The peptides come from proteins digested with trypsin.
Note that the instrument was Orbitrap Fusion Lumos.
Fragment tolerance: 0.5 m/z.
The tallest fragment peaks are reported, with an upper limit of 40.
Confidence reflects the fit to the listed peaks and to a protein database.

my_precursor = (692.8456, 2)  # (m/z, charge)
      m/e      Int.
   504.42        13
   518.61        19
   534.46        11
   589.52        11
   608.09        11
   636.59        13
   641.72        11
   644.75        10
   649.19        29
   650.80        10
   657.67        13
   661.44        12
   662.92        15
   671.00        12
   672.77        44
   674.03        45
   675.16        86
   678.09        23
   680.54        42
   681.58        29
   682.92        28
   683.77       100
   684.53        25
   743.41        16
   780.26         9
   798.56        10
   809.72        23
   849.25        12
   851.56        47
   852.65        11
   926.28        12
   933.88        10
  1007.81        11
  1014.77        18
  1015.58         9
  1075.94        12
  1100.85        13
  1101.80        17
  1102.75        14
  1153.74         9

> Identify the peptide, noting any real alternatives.
1) LGLSYDFASQAGR (confidence 99%)

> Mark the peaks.
y5 = 518.61; y6 = 589.52; y8 = 851.56; y9 = 1014.77; y10 = 1101.80; y11 2+ = 608.09; y12 2+ = 636.59; b5 = 534.46; b11 = 1153.74; precursor-H2O 2+ = 683.77; y8 isotope = 852.65; y9 isotope = 1015.58; y10 isotope = 1102.75

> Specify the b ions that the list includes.
b5 and b11.